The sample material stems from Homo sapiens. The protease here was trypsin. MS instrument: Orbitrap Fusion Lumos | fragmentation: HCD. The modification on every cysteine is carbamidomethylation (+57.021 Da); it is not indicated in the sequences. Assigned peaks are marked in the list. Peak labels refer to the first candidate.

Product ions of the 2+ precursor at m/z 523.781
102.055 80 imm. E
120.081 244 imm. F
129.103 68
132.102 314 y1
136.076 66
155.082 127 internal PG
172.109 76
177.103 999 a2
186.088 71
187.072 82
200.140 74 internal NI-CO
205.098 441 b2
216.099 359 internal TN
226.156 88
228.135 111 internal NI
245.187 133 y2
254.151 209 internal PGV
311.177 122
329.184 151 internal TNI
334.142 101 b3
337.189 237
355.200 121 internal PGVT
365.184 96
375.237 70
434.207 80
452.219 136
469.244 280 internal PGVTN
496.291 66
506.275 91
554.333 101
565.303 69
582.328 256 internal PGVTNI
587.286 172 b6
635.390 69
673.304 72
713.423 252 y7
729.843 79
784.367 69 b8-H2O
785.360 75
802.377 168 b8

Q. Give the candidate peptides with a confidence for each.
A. GFEPGVTNIL
Match probability: 0.99
Other possibilities: none

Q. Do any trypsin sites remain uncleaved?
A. There are none.

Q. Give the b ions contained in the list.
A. b2, b3, b6 and b8.

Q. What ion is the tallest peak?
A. The peak at m/z 177.103 comes from a2, that is, the first 2 residues (GF), charge 1+, minus CO.

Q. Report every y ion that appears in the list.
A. y1, y2 and y7.